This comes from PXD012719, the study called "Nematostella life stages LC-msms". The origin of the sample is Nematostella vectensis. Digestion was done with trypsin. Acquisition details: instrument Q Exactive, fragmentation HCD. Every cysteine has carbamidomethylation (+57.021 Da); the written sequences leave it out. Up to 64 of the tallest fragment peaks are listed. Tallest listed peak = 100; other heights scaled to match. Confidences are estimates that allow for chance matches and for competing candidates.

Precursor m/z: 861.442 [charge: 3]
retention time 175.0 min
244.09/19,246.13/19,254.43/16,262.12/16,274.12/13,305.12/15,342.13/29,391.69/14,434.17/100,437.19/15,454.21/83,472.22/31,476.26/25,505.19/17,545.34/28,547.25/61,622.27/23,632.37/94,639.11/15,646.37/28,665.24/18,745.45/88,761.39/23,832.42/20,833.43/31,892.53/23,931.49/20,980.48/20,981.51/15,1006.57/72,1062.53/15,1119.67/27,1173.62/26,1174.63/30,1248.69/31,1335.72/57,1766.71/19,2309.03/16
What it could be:
#1 ETEYVPWSAALSEINFISGLLSR | fairly confident
Mods: none
Elemental formula: C118H180N28O37
Theoretical neutral mass: 2581.3064 Da
Cleavages seen: 9 of 22
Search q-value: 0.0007
Protein: Aminopeptidase (NEMVEDRAFT_v1g179195, A7RL33)
Location: 680-702
Measured neutral mass: 2581.304 Da
What each peak is: y6 (632.37), y7 (745.45), y9 (1006.57), y12 (1335.72), y11 (1248.69), b3-H2O (342.13), y5 (545.34), y10 (1119.67), b5 (622.27), y8 (892.53), b4-H2O (505.19), internal NF (262.12)